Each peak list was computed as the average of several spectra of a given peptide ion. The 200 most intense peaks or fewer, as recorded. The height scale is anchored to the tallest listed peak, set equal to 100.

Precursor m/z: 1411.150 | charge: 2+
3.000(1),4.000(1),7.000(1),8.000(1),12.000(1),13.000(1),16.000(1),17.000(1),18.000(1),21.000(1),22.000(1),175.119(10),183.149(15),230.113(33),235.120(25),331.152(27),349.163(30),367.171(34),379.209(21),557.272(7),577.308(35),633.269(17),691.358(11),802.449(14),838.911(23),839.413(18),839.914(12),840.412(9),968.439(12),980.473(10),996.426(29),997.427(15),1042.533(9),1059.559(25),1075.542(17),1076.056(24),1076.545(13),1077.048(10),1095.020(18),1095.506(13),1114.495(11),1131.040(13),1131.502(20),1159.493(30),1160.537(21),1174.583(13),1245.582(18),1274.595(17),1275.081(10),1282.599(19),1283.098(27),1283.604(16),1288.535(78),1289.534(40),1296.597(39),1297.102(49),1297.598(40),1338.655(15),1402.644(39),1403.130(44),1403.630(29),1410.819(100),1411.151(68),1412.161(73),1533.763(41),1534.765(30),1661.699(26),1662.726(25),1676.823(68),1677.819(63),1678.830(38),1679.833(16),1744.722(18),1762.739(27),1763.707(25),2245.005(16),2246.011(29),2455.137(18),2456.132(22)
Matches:
1) MAEGPFPEHYEPFETPLGTNPLHPN 0.90
Mods: none
Calculated mass: 2820.2854 Da
Share of listed intensity explained: 58%
Cleavages seen: 11 of 24
From protein: Formate dehydrogenase-O major subunit (fdoG, P32176)
Annotated peaks:
y2	230.113
y3	367.171
y5	577.308
y6	691.358
y10	1059.559
y14	1533.763
y19++	1095.020
y22++	1245.582
b6	633.269
b9	996.426
b10	1159.493
b11	1288.535
b14	1661.699
b15	1762.739
b20	2245.005
b22	2455.137
b23++	1296.597
y3-H2O	349.163
y10-NH3	1042.533
b15-H2O	1744.722
b20-NH3++	1114.495
a9	968.439
a10	1131.502
precursor-NH3++	1402.644
precursor++	1411.151
int. HP	235.120
b9 isotope	997.427
y19++ isotope	1095.506
b11 isotope	1289.534
b23++ isotope	1297.102
b23++ 2nd isotope	1297.598
precursor-NH3++ isotope	1403.130
precursor-NH3++ 2nd isotope	1403.630
y14 isotope	1534.765
b14 isotope	1662.726
b20 isotope	2246.011
b22 isotope	2456.132

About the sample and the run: Sample source (organism): Escherichia coli. Fragmentation used: HCD.